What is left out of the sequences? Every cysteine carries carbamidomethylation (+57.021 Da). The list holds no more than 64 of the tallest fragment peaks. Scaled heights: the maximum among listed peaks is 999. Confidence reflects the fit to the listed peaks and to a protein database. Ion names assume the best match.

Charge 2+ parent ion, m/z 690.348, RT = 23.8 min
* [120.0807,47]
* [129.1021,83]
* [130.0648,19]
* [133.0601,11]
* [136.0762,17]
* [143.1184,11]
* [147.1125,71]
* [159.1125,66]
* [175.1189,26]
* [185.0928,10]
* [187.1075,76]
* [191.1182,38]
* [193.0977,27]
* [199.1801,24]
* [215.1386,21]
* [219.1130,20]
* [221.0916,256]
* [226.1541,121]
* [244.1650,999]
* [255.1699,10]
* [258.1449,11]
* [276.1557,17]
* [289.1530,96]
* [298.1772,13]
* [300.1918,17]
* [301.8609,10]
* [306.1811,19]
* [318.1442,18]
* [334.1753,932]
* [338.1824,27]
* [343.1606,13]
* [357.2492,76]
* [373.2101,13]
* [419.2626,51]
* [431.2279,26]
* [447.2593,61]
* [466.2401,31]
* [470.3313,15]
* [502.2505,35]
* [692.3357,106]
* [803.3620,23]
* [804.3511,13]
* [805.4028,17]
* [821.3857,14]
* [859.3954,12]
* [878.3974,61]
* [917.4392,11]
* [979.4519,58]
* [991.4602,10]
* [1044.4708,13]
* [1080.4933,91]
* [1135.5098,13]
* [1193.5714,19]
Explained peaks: 175.1189 y1, 338.1824 y2, 466.2401 y4, 692.3357 y6, 821.3857 y7, 878.3974 y8, 979.4519 y9, 1080.4933 y10, 1193.5714 y11, 187.1075 b2, 300.1918 b3, 803.3620 y7-H2O, 804.3511 y7-NH3, 159.1125 a2, 136.0762 immonium Y
Ranked matches: {"SVITTGEPEGAYR": 0.99}
Mods: none
Formula: C59H94N16O22
Calculated mass: 1378.6729 Da
Intensity explained: 17%
Bond coverage: 9 of 12

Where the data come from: Proteolysis was carried out with trypsin. Spectra were acquired by HCD fragmentation; the instrument was Q Exactive.